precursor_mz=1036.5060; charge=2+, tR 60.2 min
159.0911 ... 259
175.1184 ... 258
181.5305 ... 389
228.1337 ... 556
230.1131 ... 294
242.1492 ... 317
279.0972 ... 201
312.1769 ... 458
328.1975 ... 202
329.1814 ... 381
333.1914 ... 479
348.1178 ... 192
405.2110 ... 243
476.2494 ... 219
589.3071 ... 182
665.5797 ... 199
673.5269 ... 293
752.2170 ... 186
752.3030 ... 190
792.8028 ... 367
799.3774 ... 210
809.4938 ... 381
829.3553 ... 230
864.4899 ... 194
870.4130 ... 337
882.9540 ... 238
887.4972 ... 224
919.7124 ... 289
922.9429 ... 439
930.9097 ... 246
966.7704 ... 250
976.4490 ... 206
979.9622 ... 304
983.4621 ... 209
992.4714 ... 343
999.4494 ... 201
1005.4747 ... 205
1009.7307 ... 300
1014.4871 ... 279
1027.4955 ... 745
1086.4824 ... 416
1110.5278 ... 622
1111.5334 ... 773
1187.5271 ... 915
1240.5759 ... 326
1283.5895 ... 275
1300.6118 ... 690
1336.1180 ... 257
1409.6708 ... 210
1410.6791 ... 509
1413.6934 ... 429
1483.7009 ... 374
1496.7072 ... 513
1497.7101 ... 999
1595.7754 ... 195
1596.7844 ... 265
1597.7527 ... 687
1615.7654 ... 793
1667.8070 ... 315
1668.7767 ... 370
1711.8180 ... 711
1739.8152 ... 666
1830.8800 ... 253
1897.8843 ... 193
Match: not identified

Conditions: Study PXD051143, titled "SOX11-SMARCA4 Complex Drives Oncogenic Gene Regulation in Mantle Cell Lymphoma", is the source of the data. Species sampled: Homo sapiens. Sample details: strain: JVM2; material: nuclear protein extract; genotype: BioID2-SOX11 fusion; treatment: doxycycline 0.1 ug/mL and biotin 50 uM; time: 24 h; extract: streptavidin pull-down of biotinylated proteins. The peptides result from digestion with trypsin. Instrument = Orbitrap Fusion Lumos; fragmentation = HCD.